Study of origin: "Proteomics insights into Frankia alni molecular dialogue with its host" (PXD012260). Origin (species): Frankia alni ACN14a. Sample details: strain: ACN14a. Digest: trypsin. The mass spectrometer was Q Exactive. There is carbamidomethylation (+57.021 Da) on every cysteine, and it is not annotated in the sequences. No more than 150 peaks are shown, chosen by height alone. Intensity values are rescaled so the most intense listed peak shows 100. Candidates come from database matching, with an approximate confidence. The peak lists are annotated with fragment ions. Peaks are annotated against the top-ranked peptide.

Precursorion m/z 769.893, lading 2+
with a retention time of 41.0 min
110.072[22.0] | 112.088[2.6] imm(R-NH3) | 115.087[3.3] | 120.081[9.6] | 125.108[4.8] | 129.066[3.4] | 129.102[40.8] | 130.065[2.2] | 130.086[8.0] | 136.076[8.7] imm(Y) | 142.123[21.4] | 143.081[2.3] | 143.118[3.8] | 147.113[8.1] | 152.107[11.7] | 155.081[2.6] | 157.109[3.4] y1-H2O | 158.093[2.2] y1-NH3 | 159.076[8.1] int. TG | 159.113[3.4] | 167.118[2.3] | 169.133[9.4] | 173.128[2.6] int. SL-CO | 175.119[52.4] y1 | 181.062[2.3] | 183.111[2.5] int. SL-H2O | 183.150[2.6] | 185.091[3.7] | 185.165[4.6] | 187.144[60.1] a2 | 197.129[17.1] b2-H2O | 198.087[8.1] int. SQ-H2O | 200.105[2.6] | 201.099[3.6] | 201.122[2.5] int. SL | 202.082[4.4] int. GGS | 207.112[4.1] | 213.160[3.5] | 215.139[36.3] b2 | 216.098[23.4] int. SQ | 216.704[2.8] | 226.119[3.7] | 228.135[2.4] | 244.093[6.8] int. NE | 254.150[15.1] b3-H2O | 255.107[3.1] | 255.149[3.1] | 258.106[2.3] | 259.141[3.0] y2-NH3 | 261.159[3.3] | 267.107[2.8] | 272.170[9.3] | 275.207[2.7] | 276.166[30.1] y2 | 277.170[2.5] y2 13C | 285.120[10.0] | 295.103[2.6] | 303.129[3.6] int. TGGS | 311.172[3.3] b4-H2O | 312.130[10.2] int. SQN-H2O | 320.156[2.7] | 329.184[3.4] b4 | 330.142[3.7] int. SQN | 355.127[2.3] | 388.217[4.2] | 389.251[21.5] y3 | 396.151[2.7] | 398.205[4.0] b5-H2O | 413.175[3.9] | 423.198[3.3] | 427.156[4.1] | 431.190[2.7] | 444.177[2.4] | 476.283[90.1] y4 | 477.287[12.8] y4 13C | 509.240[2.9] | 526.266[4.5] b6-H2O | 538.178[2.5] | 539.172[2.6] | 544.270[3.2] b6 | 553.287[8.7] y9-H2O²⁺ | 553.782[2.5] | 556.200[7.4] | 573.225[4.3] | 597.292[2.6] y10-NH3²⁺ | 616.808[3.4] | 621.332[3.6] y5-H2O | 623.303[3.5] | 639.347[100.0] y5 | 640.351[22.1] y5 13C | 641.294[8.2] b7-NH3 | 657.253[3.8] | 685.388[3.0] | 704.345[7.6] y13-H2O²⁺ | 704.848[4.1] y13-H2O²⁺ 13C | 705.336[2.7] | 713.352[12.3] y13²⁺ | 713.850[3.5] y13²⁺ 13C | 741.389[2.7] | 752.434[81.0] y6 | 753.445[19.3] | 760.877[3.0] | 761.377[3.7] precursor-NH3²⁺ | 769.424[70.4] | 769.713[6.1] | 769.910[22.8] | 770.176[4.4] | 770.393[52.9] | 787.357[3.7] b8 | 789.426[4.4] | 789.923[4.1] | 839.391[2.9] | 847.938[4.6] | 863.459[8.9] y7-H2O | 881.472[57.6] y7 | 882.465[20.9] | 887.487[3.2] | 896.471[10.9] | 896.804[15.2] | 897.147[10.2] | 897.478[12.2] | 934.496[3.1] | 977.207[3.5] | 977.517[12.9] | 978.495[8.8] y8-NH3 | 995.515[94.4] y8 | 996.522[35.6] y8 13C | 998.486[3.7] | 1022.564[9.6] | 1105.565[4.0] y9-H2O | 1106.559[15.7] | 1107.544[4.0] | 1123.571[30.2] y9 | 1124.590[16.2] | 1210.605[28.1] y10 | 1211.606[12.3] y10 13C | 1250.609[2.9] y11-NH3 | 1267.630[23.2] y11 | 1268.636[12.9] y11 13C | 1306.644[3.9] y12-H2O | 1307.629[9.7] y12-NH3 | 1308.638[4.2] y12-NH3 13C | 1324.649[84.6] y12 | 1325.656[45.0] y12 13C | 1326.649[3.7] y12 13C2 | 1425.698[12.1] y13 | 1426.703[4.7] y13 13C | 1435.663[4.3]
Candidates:
  LTGGSQNELYSLTR (0.99)
Modifications: none; Share of listed intensity explained: 65%; Backbone bonds with an ion: 13 of 13; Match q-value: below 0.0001; From protein: Phosphotransferase (FRAAL3559, Q0RJV8); Protein positions: 40-53; Organism: Frankia alni; Precursor neutral mass: 1537.771 Da; Order not fixed by the main ion series: none